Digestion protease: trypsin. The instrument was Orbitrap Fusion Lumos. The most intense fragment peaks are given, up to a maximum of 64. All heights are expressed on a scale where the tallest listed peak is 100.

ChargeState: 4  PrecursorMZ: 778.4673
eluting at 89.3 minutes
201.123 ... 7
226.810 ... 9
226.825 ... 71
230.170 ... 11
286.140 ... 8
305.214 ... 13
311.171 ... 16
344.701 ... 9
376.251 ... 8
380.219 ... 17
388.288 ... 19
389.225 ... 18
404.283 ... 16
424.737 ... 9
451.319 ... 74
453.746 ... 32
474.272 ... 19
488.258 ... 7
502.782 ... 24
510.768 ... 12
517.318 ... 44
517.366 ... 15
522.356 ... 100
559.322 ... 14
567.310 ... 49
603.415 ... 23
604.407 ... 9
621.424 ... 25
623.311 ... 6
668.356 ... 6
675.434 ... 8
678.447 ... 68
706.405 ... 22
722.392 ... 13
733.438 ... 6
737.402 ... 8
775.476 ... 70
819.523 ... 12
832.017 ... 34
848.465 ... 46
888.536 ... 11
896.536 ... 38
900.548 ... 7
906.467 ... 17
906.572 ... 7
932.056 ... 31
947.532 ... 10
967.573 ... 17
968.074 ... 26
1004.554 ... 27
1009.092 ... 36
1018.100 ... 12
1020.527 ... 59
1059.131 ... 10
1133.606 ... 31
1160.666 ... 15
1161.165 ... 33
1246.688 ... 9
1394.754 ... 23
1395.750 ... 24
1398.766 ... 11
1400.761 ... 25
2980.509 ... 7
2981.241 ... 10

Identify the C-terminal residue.
That is lysine (K).

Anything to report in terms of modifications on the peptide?
Yes. Modification(s): a TMTpro tag on the N-terminus, a TMTpro tag on K9 and a TMTpro tag on K22.

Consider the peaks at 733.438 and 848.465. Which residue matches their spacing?
The gap equals 115.027 and corresponds to aspartate (D), which has a residue mass of 115.027.

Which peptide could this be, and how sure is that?
[+304.2071]-VISEDVGLK[+304.2071]LEAATVADLGVAK[+304.2071]
Reliability: confident, 99%

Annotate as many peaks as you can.
522.356 y_2 | 451.319 y_1 | 775.476 b_9²⁺ | 678.447 y_4 | 848.465 b_5 | 896.536 b_11²⁺ | 1009.092 b_14-H2O²⁺ | 832.017 b_10²⁺ | 1161.165 b_17²⁺ iso1 | 932.056 b_12²⁺ | 1004.554 b_7 | 968.074 b_13²⁺ iso1 | 621.424 y_3 | 603.415 y_3-H2O | 967.573 b_13²⁺ | 404.283 b_1 | 517.366 b_2 | 1160.666 b_17²⁺ | 305.214 tag ion | 1018.100 b_14²⁺ | 947.532 b_6 | 675.434 int. K[+304.2071]LE | 286.140 int. VAD | 201.123 int. IS | 733.438 b_4

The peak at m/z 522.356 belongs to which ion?
The ion at m/z 522.356 is y_2, corresponding to the last 2 residues (AK), charge 1+.

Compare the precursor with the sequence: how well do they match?
The m/z calculates to 778.4678, so the error is -0.6 ppm.